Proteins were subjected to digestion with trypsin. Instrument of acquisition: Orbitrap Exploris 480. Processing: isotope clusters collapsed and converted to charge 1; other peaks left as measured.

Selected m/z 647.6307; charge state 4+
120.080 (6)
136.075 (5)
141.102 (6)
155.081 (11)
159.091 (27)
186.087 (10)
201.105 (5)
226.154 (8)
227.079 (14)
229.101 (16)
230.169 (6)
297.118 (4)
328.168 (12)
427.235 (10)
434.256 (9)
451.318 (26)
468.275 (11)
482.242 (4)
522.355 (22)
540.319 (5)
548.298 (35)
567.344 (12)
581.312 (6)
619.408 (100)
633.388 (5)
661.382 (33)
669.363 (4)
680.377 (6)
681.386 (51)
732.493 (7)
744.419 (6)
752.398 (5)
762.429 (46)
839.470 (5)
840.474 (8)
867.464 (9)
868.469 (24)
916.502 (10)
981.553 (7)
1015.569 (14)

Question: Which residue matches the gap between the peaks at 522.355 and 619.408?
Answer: Here the gap is 97.053, a match for proline (P) with its residue mass of 97.053.

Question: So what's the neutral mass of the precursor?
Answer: 2586.494 Da, which is the difference m/z − 1.00728 multiplied by 4.

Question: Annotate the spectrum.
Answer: 451.32 is y1, 522.36 is y2, 619.41 is y3, 732.49 is y4, 434.26 is b1, 548.30 is b2, 661.38 is b3, 762.43 is b4, 916.50 is b6, 1015.57 is b7, 744.42 is b4-H2O, 633.39 is a3, 155.08 is internal-PG, 201.11 is internal-PM-CO, 229.10 is internal-PM, 328.17 is internal-VPM, 427.24 is internal-VPMV, 482.24 is internal-PGVPM, 540.32 is internal-PMVVL, 581.31 is internal-PGVPMV, 669.36 is internal-PMVVLE

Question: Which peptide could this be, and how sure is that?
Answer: (+304.21)-ENLTPGVPMVVLETALPAK(+304.21)
Match probability: 99%